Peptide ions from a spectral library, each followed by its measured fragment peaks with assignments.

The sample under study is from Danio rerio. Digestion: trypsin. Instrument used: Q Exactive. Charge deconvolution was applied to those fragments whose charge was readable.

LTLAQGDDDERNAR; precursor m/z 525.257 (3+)
1246.539=999 <y11>
1359.623=926 <y12>
1460.671=402 <y13>
110.072=341
187.144=325 <a2>
1047.438=296 <y9>
1158.479=266 <y10-17>
645.343=258 <y5>
1175.505=247 <y10>
175.119=225 <y1>
215.139=211 <b2>
197.128=205 <b2-18>
101.071=204 <imm Q>
147.113=190
129.102=185
875.396=170 <y7>
735.400=154
120.081=129
578.250=128
606.244=127
663.264=125
130.086=124
129.066=121
760.369=118 <y6>
173.129=112
136.076=104
217.081=104
288.203=101
665.268=98
310.212=97 <b3-18>
142.122=91
186.123=86
102.055=83 <imm E>
157.134=78
201.123=71
515.760=70
213.033=68
591.307=68
1211.501=65
213.087=65
Probability: 99%

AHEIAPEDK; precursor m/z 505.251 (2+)
209.103=999 <b2>
938.455=512 <y8>
488.234=452 <y4>
147.113=437 <y1>
192.077=432
801.393=413 <y7>
262.139=387 <y2>
338.145=367 <b3>
133.076=345
130.086=302 <y1-17>
129.102=267 <y1-18>
181.108=267 <a2>
110.072=261 <imm H>
418.994=234
342.127=200 <internal-PED>
166.061=198
400.983=195
559.272=190 <y5>
672.350=177 <y6>
169.097=174 <internal-AP>
522.267=166 <b5>
136.087=141
451.228=124 <b4>
101.071=113
495.735=99
167.055=98
283.106=91
680.282=90
360.031=87
196.061=82
441.152=80
360.136=80
192.272=78
154.695=73
152.345=71
173.091=71
112.384=69
101.702=69
101.207=69
155.228=68
Probability: 99%

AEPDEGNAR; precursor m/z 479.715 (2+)
758.343=999 <y7>
957.516=913
136.076=757
129.102=440
147.113=340
661.289=312 <y6>
173.092=267 <a2>
648.281=266
261.130=260
233.132=250
230.081=246
311.680=208
101.071=207
130.086=205
546.260=198 <y5>
102.055=160 <imm E>
201.086=148 <b2>
258.145=147
110.071=139
448.195=113
120.081=112
731.324=108
333.155=108
795.311=107
213.087=101
219.113=92
128.071=87
417.219=81 <y4>
247.107=76
332.193=73
447.696=71
390.196=65
155.081=63
175.119=63 <y1>
169.061=62
185.092=59
257.161=59
114.055=58
129.066=57
189.086=56
Probability: 99%

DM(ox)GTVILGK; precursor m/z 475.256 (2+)
201.123=999
884.495=835
182.045=728
687.439=475 <y7>
723.329=475
216.123=475
204.134=446 <y2>
129.102=376 <y1-18>
147.113=351 <y1>
317.218=339 <y3>
948.490=301
199.071=270 <b2-64>
171.076=219
130.086=206 <y1-17>
120.081=185
430.302=172 <y4>
175.119=154
136.075=153
867.490=144
110.071=142
371.229=140 <internal-GTVI>
240.134=138 <internal-GTV-18>
263.069=136 <b2>
246.043=129
258.144=124 <internal-GTV>
229.118=117
183.113=112
173.128=106
529.369=102 <y5>
102.055=97
123.117=91
294.180=90
181.061=90
850.468=88
186.123=87 <y2-18>
141.102=77
187.072=63
417.245=63
169.133=57
537.263=57
Probability: 99%

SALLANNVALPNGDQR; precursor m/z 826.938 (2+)
686.321=999 <y6>
870.443=753 <y8>
303.177=494 <y2>
272.160=470 <b3>
799.403=326 <y7>
1197.592=309 <y11>
136.076=285
110.071=195
944.525=184
969.507=168 <y9>
1269.620=156
1268.630=153 <y12>
772.368=142
159.076=141 <b2>
175.119=138 <y1>
120.081=126
1083.538=119
244.165=111 <a3>
763.403=103
669.298=99 <y6-17>
101.071=90 <imm Q>
1872.872=82
1773.803=81
939.490=81
772.027=77
169.133=75
344.160=74
455.142=70
1180.540=68
235.107=67
325.186=67 <internal-LPN>
385.245=66 <b4>
147.113=65
197.129=64
185.128=62 <internal-AL>
1114.561=62
443.191=61
227.139=60
857.436=59
102.055=57
Probability: 99%